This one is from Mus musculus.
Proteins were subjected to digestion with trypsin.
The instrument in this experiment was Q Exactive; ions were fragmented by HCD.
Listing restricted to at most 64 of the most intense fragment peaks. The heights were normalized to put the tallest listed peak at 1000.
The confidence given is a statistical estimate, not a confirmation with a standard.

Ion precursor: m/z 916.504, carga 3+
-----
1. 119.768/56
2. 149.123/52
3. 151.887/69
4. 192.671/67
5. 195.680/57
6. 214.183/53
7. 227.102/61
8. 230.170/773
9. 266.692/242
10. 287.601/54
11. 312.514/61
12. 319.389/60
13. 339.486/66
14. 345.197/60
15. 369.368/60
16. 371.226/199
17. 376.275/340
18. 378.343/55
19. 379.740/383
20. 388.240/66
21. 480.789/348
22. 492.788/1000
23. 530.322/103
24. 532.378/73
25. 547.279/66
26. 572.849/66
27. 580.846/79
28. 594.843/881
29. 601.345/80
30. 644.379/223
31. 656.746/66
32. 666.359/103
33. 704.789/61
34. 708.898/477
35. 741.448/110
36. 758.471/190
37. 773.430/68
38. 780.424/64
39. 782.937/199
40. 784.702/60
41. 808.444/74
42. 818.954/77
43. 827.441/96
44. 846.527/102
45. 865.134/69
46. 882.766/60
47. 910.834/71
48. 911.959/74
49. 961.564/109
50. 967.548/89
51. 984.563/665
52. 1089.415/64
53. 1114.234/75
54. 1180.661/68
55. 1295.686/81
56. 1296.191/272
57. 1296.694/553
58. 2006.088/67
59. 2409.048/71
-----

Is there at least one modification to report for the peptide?
Yes. What should be reported: a TMT 6/10/11-plex tag on the N-terminus, carbamidomethylation on C1, a TMT 6/10/11-plex tag on K2 and a TMT 6/10/11-plex tag on K17.

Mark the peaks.
y1 +K(+229.16) 376.275, y2 +R 532.378, y2++ 266.692, y4 +PE 758.471, y4++ 379.740, y6 +PE 984.563, y6++ 492.788, y9++ +FAE 666.359, b3 +(+229.16)-C(+57.02)K(+229.16)V 846.527, b4++ +N 480.789, b5++ +V 530.322, b6++ +E 594.843, b7++ +V 644.379, b8++ +E 708.898, y4-NH3 741.448, y4-NH3++ 371.226, y6-NH3 967.548, b9-H2O++ 773.430, p-NH3+++ 910.834, internal EP 227.102, whole tag 230.170

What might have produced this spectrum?
(+229.16)-C(+57.02)K(+229.16)VNVEVEFAEPEPERK(+229.16)
Conf.: 99%

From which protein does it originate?
Titin (Ttn, A2ASS6), residues 1649 to 1665.